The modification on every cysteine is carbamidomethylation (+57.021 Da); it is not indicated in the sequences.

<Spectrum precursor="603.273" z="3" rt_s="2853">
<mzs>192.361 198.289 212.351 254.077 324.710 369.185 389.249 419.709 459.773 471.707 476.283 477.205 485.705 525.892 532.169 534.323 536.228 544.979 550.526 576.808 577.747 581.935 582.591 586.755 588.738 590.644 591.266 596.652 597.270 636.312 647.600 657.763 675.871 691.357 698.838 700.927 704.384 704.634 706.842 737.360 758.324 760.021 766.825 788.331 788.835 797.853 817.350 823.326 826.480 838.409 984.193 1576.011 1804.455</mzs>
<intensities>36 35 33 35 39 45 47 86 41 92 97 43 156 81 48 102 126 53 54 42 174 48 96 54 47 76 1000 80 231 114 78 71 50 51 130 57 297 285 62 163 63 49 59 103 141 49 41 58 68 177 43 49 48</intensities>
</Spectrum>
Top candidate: TLGEM(ox)M(ox)QFTTCSITR, very likely
Mods: oxidation on M5 and oxidation on M6
Molecular formula: C73H122N20O27S3
Intensity explained: 24%
Bonds covered: 6 of 14
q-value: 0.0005
Precursor neutral mass: 1806.797 Da
Peaks accounted for: 369.185 is y6(2+), 389.249 is y3, 419.709 is y7(2+), 476.283 is y4, 581.935 is prec-64(3+), 597.270 is prec-18(3+), 636.312 is y5, 737.360 is y6, 788.331 is y13-18(2+), 788.835 is y13-17(2+), 823.326 is b7, 838.409 is y7

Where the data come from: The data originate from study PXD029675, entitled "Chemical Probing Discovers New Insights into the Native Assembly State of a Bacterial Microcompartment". organism=Salmonella enterica subsp. enterica serovar Typhimurium str. LT2. Recorded for this sample: strain: LT2; treatment: DSSO cross-linker. The protease here was trypsin. MS2 spectra: CID, acquired on Orbitrap Fusion Lumos.